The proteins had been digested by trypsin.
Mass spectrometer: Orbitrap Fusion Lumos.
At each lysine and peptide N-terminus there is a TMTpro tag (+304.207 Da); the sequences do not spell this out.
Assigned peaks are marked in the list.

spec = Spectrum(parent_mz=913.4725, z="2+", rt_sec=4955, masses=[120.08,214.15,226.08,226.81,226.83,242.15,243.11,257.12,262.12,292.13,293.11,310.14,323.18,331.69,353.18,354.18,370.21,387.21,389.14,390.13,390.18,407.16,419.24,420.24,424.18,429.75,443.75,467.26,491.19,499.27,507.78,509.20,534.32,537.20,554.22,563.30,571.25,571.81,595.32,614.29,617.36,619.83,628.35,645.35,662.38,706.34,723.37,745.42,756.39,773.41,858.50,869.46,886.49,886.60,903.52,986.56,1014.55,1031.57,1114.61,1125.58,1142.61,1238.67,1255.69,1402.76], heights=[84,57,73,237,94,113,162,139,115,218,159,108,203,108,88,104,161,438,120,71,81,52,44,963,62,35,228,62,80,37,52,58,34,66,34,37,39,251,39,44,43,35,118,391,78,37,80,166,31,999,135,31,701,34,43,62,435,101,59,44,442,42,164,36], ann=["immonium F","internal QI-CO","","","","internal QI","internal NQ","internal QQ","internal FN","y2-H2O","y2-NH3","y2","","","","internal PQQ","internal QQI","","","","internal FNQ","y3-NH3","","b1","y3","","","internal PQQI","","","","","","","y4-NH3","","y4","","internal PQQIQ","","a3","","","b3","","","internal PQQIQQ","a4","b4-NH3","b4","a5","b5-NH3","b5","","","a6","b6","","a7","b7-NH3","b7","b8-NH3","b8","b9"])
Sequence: DPQQIQQIFNQY (confidence 99%)
Modified residues: only the fixed ones
Molecular formula: C76[13C]7H125N19[15N]2O25
Mass error: -1.5 ppm
Intensity explained: 70%
Bond coverage: 9 of 11
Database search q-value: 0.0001
Observed mass: 1824.930 Da